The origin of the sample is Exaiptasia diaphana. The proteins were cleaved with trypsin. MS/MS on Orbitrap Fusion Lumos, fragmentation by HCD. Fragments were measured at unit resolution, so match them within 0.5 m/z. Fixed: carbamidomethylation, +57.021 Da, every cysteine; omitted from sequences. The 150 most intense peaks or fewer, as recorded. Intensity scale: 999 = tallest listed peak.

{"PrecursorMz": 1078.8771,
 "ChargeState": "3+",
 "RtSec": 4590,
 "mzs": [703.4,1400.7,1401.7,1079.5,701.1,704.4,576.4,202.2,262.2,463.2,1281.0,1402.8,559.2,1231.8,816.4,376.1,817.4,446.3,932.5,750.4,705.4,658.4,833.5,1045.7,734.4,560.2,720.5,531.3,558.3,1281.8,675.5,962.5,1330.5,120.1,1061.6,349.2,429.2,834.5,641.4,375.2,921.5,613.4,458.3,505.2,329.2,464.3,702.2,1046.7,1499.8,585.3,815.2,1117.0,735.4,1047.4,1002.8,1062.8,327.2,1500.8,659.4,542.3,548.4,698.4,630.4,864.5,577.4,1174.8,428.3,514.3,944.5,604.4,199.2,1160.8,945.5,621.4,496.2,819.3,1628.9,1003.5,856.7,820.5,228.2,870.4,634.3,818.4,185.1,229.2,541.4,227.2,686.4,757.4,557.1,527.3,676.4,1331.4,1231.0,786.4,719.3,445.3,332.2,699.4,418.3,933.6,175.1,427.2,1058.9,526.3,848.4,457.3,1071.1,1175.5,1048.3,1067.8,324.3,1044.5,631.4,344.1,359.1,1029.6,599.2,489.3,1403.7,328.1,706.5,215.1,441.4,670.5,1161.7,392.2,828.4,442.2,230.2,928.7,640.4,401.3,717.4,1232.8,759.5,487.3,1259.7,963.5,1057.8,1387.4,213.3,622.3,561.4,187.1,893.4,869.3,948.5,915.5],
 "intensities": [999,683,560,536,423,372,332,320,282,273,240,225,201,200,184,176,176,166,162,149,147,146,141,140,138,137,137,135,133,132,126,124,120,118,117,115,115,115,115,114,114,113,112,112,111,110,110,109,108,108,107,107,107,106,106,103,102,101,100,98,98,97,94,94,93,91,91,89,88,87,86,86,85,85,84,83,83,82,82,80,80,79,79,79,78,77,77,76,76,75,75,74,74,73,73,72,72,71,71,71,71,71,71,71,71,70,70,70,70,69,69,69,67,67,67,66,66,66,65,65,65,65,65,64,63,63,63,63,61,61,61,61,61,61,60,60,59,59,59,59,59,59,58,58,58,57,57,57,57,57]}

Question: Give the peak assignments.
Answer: 262.2 y2, 376.1 y3, 505.2 y4, 703.4 y6, 816.4 y7, 944.5 y8, 1045.7 y9, 1400.7 y12, 701.1 y12^2+, 1499.8 y13, 750.4 y13^2+, 1628.9 y14, 815.2 y14^2+, 864.5 y15^2+, 1002.8 y17^2+, 1281.0 y22^2+, 1330.5 y23^2+, 202.2 b2, 349.2 b3, 463.2 b4, 576.4 b5, 675.5 b6, 1003.5 b9, 487.3 y4-H2O, 686.4 y6-NH3, 185.1 b2-NH3, 332.2 b3-NH3, 445.3 b4-H2O, 558.3 b5-H2O, 658.4 b6-NH3, 548.4 a5, 120.1 imm(F), 464.3 b4 isotope, 577.4 b5 isotope, 704.4 y6 isotope, 1046.7 y9 isotope, 1401.7 y12 isotope, 1500.8 y13 isotope

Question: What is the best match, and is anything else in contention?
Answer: SNFNLVVNDVEYLVEVPEETKIPTENSR (99%)